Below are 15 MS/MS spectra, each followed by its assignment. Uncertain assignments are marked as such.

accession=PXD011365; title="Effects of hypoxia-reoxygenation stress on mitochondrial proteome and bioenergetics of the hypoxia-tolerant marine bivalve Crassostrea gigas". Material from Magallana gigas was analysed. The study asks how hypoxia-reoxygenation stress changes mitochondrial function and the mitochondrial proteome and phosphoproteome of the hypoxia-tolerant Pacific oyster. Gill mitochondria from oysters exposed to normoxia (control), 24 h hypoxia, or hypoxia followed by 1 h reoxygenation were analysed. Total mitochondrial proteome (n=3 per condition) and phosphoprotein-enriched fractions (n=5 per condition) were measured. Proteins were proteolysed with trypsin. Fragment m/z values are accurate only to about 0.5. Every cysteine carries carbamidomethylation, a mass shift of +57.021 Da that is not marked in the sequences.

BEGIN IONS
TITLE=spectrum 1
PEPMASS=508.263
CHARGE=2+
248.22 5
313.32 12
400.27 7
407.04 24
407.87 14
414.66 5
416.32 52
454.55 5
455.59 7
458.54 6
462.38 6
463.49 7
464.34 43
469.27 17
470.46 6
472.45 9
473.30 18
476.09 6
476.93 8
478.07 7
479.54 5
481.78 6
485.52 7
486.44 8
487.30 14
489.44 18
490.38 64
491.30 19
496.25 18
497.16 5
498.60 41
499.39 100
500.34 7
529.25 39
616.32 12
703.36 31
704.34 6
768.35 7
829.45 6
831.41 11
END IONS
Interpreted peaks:
313.32: b3
400.27: b4
416.32: y7^2
469.27: b5-18
470.46: b5-18+i
487.30: b5
499.39: parent-18^2
529.25: y4
616.32: y5
703.36: y6
704.34: y6+i
831.41: y7
Candidate sequences:
1) AIQSSPEQR [0.98]
Theoretical neutral mass: 1014.5094 Da; Order taken from the database: A1-I2, P6-R9

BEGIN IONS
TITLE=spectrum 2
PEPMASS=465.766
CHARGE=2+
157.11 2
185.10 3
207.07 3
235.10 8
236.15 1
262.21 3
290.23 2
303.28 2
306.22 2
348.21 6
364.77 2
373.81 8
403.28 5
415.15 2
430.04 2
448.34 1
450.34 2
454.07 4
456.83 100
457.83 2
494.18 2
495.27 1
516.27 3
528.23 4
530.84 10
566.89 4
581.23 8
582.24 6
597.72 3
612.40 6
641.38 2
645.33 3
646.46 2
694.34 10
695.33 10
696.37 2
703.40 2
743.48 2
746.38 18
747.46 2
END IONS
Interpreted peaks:
185.10: b2
290.23: y2
373.81: y6^2
403.28: y3
415.15: b4
456.83: parent-18^2
516.27: y4
528.23: b5
641.38: b6
645.33: y5
646.46: y5+i
746.38: y6
747.46: y6+i
Candidate sequences:
1) ALTELIDR [0.99]
Theoretical neutral mass: 929.5182 Da; Order taken from the database: A1-L2, D7-R8

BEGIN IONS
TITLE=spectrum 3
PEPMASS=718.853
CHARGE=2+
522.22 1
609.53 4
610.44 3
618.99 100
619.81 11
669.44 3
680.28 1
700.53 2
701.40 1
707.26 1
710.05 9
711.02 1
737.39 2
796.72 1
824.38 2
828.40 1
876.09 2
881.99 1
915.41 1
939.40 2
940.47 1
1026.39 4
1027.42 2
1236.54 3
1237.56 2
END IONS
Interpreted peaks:
522.22: y4
618.99: y12^2
669.44: y13^2
680.28: y6
710.05: parent-18^2
824.38: y8
828.40: b9
915.41: b10
939.40: y9
940.47: y9+i
1026.39: y10
1027.42: y10+i
1236.54: y12
1237.56: y12+i
Candidate sequences:
1) VTPLSDSGASFAER [0.99]
Theoretical neutral mass: 1435.6943 Da; Order taken from the database: P3-L4, S7-G8, F11-R14

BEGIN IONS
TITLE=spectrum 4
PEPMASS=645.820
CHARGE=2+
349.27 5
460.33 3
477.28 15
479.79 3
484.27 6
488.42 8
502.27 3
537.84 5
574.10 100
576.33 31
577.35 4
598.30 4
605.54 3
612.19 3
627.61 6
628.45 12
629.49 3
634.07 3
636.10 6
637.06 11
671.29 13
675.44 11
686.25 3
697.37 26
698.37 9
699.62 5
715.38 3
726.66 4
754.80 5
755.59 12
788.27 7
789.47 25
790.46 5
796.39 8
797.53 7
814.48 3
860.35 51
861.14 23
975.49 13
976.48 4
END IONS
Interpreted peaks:
349.27: y3
460.33: y4-17
477.28: y4
484.27: b4-18
488.42: y8^2
502.27: b4
537.84: y9^2
576.33: y5
577.35: y5+i
598.30: b5-18
637.06: parent-18^2
675.44: y6
697.37: b6-18
715.38: b6
789.47: y7
790.46: y7+i
796.39: b7-18
814.48: b7
975.49: y8
976.48: y8+i
Candidate sequences:
1) ESVWNVVQDSK [0.99]
Theoretical neutral mass: 1289.6252 Da; Order taken from the database: E1-S2, D9-K11

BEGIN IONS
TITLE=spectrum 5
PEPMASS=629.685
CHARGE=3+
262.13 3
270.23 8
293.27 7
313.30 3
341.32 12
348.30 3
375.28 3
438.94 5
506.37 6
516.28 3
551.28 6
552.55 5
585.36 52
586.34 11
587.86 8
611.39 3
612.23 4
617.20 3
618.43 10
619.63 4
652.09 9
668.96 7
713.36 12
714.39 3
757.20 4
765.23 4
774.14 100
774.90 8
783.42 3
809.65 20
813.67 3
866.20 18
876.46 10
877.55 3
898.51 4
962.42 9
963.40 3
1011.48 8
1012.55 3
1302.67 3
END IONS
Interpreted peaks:
262.13: y2
270.23: b3
293.27: y5^2
341.32: b4
375.28: y3
438.94: y7^2
506.37: b10^2
551.28: b6
585.36: y5
586.34: y5+i
587.86: b11^2
618.43: y10^2
652.09: b12^2
668.96: y11^2
713.36: y6
714.39: y6+i
774.14: y13^2
783.42: b8
809.65: y14^2
866.20: y15^2
876.46: y7
877.55: y7+i
898.51: b9
1011.48: b10
1012.55: b10+i
1302.67: b12
Candidate sequences:
1) GVLAPLTMDIYQPILSR [0.99]
Theoretical neutral mass: 1886.0336 Da; Order taken from the database: G1-V2, P5-L6, P13-I14, S16-R17

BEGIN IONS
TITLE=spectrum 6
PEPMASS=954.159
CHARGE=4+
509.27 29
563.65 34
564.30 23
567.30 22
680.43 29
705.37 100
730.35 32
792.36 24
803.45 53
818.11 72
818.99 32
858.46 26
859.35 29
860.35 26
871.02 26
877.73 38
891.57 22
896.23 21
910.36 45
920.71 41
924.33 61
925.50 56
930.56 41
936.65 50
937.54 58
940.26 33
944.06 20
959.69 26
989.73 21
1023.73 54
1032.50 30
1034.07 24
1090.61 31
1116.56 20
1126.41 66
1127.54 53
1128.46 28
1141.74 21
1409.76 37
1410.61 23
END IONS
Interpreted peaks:
705.37: y13^2 or b8-17
730.35: y6
792.36: b16^2
818.11: y15^2
859.35: y7
924.33: b10
959.69: y18^2
1023.73: y19^2
1090.61: b22^2
1126.41: y10
1127.54: y10+i
1409.76: y13
1410.61: y13+i
Candidate sequences:
1) AAPPADQAAMDTQEGEGQQPADPQPADPAVEEQGMEH [0.60]

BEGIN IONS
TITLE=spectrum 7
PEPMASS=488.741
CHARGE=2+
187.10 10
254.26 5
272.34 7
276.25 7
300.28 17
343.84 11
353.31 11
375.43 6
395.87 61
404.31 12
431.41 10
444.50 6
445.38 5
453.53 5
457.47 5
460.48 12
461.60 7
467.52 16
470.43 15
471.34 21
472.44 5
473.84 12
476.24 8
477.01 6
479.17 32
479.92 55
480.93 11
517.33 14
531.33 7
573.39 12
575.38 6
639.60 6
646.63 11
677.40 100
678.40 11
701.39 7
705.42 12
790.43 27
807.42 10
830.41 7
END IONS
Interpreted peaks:
187.10: b2
272.34: a3
276.25: y2
300.28: b3
395.87: y6^2
404.31: y3
431.41: y7^2
479.92: parent-18^2
517.33: y4
573.39: b5
677.40: y5
678.40: y5+i
701.39: b6
790.43: y6
830.41: b7
Candidate sequences:
1) DAICLQEK [0.99]
Theoretical neutral mass: 975.4695 Da; Order taken from the database: none

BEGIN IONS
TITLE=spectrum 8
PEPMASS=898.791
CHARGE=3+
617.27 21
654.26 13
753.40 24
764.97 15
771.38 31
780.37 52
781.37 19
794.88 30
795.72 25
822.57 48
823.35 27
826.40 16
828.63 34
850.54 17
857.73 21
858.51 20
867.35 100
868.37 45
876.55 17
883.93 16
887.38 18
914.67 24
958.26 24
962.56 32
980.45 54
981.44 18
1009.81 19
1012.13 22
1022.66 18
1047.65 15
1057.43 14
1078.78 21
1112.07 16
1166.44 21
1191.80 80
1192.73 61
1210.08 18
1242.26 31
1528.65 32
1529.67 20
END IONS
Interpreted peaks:
617.27: y5
654.26: b7-18
753.40: b8-18
764.97: b15^2
771.38: b8
780.37: y6
781.37: y6+i
826.40: y13^2
867.35: y7
868.37: y7+i
876.55: y14^2
914.67: b17^2
958.26: b18^2
962.56: y16^2
980.45: y8
981.44: y8+i
1012.13: y17^2
1047.65: y18^2
1112.07: y19^2
1166.44: y9
1210.08: b22^2
1528.65: b15
1529.67: b15+i
Candidate sequences:
1) SLTGLEAVGDTLEELWISYNNIEK [0.99]
Theoretical neutral mass: 2693.3436 Da; Order taken from the database: S1-L5, G9-D10, L12-L15, N20-I22, E23-K24

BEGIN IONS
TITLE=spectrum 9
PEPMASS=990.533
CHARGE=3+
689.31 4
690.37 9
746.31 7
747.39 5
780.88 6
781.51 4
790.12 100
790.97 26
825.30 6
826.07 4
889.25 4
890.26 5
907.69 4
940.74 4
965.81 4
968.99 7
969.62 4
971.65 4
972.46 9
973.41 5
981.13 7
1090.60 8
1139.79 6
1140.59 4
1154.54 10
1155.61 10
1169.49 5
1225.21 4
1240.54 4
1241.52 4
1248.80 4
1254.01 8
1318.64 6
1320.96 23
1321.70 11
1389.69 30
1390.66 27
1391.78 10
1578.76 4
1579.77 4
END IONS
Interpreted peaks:
690.37: y7
890.26: y26^3
1154.54: y11
1318.64: b13
1321.70: b26^2
1389.69: b14
1390.66: b14+i
Candidate sequences:
1) LSTAVVSEHPLLAALPSEPTEHPPPAPLV [0.60]

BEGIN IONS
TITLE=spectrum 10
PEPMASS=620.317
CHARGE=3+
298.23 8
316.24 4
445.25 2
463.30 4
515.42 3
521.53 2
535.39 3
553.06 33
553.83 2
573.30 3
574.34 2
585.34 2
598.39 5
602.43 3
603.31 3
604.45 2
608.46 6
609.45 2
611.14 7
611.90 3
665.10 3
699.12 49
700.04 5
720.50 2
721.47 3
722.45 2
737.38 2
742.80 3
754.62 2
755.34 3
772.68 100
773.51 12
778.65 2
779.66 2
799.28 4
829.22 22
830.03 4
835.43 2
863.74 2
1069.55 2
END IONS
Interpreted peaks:
298.23: b3-18
316.24: b3
445.25: b4-18
463.30: b4
553.06: y9^2
598.39: a5
699.12: y11^2
755.34: b6
772.68: y12^2
829.22: y13^2
Candidate sequences:
1) DSIFYEPRPFYLSPK [0.90]
Theoretical neutral mass: 1857.9301 Da; Order taken from the database: D1-S2, Y5-E6, P7-K15

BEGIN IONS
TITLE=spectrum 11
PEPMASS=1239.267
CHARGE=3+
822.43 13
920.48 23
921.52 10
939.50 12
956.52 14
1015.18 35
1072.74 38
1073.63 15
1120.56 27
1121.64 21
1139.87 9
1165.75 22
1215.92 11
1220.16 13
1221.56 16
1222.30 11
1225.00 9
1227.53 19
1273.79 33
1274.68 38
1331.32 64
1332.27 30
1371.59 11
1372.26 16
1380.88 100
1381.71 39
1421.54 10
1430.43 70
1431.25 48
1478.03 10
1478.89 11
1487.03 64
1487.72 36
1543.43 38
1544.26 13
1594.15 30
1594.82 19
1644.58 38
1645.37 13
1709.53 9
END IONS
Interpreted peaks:
920.48: y9
921.52: y9+i
939.50: b10-17
956.52: b10
1015.18: y18^2
1072.74: y19^2
1120.56: y11
1121.64: y11+i
1139.87: y31^3
1165.75: y21^2
1215.92: y34^3
1273.79: y23^2
1331.32: y24^2
1380.88: y25^2
1430.43: y26^2
1487.03: y27^2
1543.43: y28^2
1594.15: y29^2
1644.58: y30^2
Candidate sequences:
1) AGGNETTLLVVDSEADDYFKKNDISISSSSPNVSR [0.90]
Theoretical neutral mass: 3714.7861 Da; Order taken from the database: G2-N4, S13-E14, A15-D16, Y18-I24, S25-I26, S27-R35

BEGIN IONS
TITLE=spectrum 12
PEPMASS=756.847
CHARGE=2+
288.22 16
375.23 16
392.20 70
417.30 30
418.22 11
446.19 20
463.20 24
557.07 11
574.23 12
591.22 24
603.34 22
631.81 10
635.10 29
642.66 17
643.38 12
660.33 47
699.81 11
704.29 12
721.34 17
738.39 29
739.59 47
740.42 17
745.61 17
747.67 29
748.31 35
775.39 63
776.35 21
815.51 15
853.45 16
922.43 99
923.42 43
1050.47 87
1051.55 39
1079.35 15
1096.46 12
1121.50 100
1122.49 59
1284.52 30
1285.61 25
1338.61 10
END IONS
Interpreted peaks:
288.22: y2
375.23: b3-17
392.20: b3
417.30: y3
418.22: y3+i
446.19: b4-17
463.20: b4
574.23: b5-17
591.22: b5
603.34: y4
660.33: y5
699.81: y11^2
721.34: b6-17
738.39: b6
748.31: parent-18^2
775.39: y6
776.35: y6+i
853.45: b7
922.43: y7
923.42: y7+i
1050.47: y8
1051.55: y8+i
1079.35: b9-17
1096.46: b9
1121.50: y9
1122.49: y9+i
1284.52: y10
1285.61: y10+i
1338.61: b11
Candidate sequences:
1) NNYAQFDGWELR [0.99]
Theoretical neutral mass: 1511.6793 Da; Order taken from the database: none

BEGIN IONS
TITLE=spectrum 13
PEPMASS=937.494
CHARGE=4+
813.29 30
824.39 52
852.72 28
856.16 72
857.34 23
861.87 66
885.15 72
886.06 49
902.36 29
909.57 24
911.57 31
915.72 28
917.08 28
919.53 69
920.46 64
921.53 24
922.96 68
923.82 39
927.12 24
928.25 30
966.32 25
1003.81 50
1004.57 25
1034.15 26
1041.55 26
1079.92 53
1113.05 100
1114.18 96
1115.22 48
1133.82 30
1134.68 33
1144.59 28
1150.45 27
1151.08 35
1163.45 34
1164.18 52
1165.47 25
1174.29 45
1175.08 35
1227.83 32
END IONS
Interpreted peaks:
922.96: y25^3
1034.15: y19^2
1150.45: y31^3
1163.45: y21^2
1174.29: y32^3
1227.83: y22^2
Candidate sequences:
1) NLALVDLLEIAQQVCDAMTYLEGIHVVHGNLAAR [0.90]
Theoretical neutral mass: 3745.9284 Da; Order taken from the database: N1-L2, L4-E9, I10-Q12, V14-C15, D16-R34

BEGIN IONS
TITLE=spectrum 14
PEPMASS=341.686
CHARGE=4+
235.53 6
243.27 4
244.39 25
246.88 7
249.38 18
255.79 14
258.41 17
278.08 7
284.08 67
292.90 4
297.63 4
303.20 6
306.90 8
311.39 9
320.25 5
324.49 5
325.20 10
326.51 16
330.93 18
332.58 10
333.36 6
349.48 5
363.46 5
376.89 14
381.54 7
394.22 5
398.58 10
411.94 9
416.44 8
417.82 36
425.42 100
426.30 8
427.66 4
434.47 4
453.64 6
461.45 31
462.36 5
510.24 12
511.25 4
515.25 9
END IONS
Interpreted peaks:
255.79: y4^2
258.41: b5^2
284.08: y2
376.89: y6^2
417.82: y11^3
425.42: y7^2
510.24: y4
511.25: y4+i
515.25: b5
Candidate sequences:
1) LKDTGPIEPEHK [0.99]
Theoretical neutral mass: 1362.7143 Da; Order taken from the database: K2-G5, I7-E8, P9-E10, H11-K12

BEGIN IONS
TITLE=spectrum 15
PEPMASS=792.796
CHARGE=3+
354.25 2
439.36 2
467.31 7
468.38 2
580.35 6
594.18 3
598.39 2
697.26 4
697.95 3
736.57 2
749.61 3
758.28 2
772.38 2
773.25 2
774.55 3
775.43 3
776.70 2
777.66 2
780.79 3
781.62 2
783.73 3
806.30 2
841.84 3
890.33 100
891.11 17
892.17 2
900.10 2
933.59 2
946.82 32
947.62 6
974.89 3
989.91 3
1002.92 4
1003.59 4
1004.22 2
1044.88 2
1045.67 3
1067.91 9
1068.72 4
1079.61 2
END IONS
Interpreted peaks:
354.25: b3-18
467.31: b4-18
468.38: b4-18+i
580.35: b5-18
598.39: b5
749.61: y12^2
890.33: y15^2
946.82: y16^2
1067.91: y18^2
Candidate sequences:
1) EIEILPAIEYLLPLLNPNRR [0.90]
Theoretical neutral mass: 2375.3577 Da; Order taken from the database: E1-I2, E3-I4, P6-I8, E9-R20